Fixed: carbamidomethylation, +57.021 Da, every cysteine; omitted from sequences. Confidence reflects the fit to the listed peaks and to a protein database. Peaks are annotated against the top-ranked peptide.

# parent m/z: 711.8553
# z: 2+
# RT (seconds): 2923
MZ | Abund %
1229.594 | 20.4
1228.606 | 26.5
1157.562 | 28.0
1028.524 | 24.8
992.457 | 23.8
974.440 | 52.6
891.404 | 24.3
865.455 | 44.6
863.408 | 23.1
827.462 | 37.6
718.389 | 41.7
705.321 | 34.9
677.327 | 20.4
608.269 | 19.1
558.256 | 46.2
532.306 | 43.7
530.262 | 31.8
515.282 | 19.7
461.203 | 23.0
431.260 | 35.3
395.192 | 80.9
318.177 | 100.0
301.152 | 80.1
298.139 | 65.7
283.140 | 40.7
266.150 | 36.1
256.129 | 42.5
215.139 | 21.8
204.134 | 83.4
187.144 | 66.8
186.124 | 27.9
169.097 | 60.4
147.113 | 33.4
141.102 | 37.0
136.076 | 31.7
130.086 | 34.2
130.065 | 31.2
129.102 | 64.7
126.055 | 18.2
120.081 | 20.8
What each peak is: {"immonium F": 120.081, "y_1-H2O": 129.102, "y_1-NH3": 130.086, "immonium Y": 136.076, "internal PA-CO": 141.102, "y_1": 147.113, "internal PA": 169.097, "y_2-H2O": 186.124, "internal TI-CO": 187.144, "y_2": 204.134, "internal TI": 215.139, "b_3": 266.150, "internal PAE": 298.139, "y_3-NH3": 301.152, "y_3": 318.177, "b_4": 395.192, "y_4": 431.260, "internal PAEY": 461.203, "y_5-NH3": 515.282, "a_5": 530.262, "y_5": 532.306, "b_5": 558.256, "internal PAEYF": 608.269, "a_6": 677.327, "b_6": 705.321, "y_6": 718.389, "a_7": 863.408, "y_7": 865.455, "b_7": 891.404, "b_8-H2O": 974.440, "b_8": 992.457, "y_8": 1028.524, "y_9": 1157.562, "y_10": 1228.606}
Top hit: PPAEYFWTINGK
Chance of being right: 0.99
Modified residues: none | Intensity explained: 88% | Bonds covered: 10 of 11 | Measured neutral mass: 1421.696 Da | Order not fixed by the main ion series: none

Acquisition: The biological source of the sample is Homo sapiens. Fragmentation used: HCD.